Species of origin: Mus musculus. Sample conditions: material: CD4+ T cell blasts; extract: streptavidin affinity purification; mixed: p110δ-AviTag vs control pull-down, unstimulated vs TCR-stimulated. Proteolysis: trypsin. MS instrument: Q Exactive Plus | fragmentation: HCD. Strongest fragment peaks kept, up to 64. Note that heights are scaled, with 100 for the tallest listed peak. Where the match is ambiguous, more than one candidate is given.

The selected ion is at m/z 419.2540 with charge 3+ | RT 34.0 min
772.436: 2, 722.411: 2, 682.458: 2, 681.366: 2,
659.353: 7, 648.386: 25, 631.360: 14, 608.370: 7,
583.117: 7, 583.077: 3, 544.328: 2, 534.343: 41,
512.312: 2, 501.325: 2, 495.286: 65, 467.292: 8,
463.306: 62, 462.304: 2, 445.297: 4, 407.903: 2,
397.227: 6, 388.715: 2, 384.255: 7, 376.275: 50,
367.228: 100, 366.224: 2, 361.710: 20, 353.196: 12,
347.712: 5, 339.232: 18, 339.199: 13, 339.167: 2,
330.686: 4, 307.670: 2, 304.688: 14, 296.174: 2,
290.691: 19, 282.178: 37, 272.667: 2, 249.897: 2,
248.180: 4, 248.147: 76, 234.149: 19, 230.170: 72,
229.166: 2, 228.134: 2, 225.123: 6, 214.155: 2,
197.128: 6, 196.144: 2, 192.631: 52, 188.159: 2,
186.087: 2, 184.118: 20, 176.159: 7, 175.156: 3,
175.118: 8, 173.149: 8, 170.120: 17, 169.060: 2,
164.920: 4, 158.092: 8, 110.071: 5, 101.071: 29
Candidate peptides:
* (tmt)-HQLNASK(tmt) | almost certain, 99%
Chemical formula: C49[13C]8H96N14[15N]2O15
Calculated monoisotopic mass: 1254.7450 Da
Precursor mass error: -3.9 ppm
Backbone bonds with an ion: 6 of 6
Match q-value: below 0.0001
Species: Mus musculus
Precursor neutral mass: 1254.740 Da
Residues the ladder does not order: none
Annotation:
101.071 → Imm-Q
110.071 → Imm-H
158.092 → internal NA-28
184.118 → b1(2+)
186.087 → internal NA
228.134 → internal LN
230.170 → cleaved tag
248.147 → b2(2+)
296.174 → b3-17(2+)
304.688 → b3(2+)
339.232 → a1
353.196 → b4-17(2+)
361.710 → b4(2+)
367.228 → b1
376.275 → y1
388.715 → b5-17(2+)
397.227 → b5(2+)
445.297 → y2-18
463.306 → y2
467.292 → a2
495.286 → b2
534.343 → y3
608.370 → b3
631.360 → y4-17
648.386 → y4
722.411 → b4